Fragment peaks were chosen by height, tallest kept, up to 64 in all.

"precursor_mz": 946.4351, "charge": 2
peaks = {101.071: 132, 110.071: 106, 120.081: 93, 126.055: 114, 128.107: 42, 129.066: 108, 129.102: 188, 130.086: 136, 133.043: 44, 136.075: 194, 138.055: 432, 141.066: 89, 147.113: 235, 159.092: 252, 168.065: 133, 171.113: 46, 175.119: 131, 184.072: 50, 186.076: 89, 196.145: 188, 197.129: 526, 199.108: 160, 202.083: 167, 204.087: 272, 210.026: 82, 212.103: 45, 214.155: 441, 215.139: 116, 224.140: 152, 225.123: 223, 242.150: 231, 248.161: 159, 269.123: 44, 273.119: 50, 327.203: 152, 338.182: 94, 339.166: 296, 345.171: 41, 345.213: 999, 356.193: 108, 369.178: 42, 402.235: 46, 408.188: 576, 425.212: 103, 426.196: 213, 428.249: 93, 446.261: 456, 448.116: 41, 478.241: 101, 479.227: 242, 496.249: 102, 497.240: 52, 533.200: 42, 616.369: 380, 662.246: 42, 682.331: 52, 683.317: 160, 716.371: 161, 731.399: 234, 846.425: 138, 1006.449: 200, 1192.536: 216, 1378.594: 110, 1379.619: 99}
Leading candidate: QLNSAWWC[Carbamidomethyl]DN[Deamidated]GITPTK (99%)
PTMs: carbamidomethylation on C8 and deamidation on N10 | Formula: C83H122N22O27S | Calculated monoisotopic mass: 1890.8570 Da | Backbone bonds with an ion: 12 of 15 | Neutral mass: 1890.856 Da | Stretches of unproven order: Q1-L2, S4-A5, G11-I12
Fragment ions: {"101.07": "a1", "129.10": "y1-18", "130.09": "y1-17", "133.04": "immonium C(cam)", "147.11": "y1", "159.09": "immonium W", "171.11": "int. GI", "184.07": "int. NS-18", "197.13": "int. IT-18", "199.11": "int. TP", "202.08": "int. NS", "214.16": "a2", "215.14": "int. IT", "224.14": "b2-18", "225.12": "b2-17", "242.15": "b2", "248.16": "y2", "273.12": "int. NSA", "327.20": "y3-18", "338.18": "b3-18", "339.17": "b3-17", "345.21": "y3", "356.19": "b3", "425.21": "b4-18", "426.20": "b4-17", "428.25": "y4-18", "446.26": "y4", "448.12": "int. C[Carbamidomethyl]DN[Deamidated]G", "496.25": "b5-18", "497.24": "b5-17", "533.20": "int. WWC[Carbamidomethyl]", "616.37": "y6", "682.33": "b6-18", "683.32": "b6-17", "731.40": "y7", "846.43": "y8", "1006.45": "y9", "1192.54": "y10", "1378.59": "y11"}

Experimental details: This sample is of Homo sapiens origin. Experimental condition: material: ejaculated spermatozoa. The fragmentation method was HCD.